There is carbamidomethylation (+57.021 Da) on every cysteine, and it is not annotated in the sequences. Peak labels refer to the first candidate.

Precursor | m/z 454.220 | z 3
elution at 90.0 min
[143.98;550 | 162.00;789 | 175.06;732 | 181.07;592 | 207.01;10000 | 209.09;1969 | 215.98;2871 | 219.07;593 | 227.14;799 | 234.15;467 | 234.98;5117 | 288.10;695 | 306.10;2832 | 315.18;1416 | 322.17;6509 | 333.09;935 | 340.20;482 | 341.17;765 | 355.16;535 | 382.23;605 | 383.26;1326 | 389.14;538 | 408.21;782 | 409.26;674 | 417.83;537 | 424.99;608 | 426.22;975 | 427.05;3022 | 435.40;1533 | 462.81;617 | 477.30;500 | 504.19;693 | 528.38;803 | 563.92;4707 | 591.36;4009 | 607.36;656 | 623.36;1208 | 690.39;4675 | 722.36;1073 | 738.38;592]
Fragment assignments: 175.06 y1 | 623.36 y5 | 427.05 y7 2+ | 462.81 y8 2+ | 563.92 y10 2+ | 234.98 b2 | 306.10 b3 | 408.21 y3-NH3 | 207.01 a2 | 528.38 y9 2+ or b10-H2O 2+
Match: SFAMADDPTHLR
Probability: 99%
Mods: none
Chemical formula: C58H89N17O19S
Monoisotopic mass: 1359.6241 Da
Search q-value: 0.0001
Precursor neutral mass: 1359.638 Da
Order not fixed by the main ion series: S1-F2, P8-L11

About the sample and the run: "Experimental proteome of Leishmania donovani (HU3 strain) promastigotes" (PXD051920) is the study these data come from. Taxonomy: Leishmania donovani. Experimental condition: strain: HU3; material: promastigote cells; time: mid-logarithmic growth phase; medium: RPMI with 10% fetal bovine serum and hemin. enzyme=trypsin. Spectra were acquired on LTQ Orbitrap Velos. The fragment scans are low resolution (about ±0.5 m/z).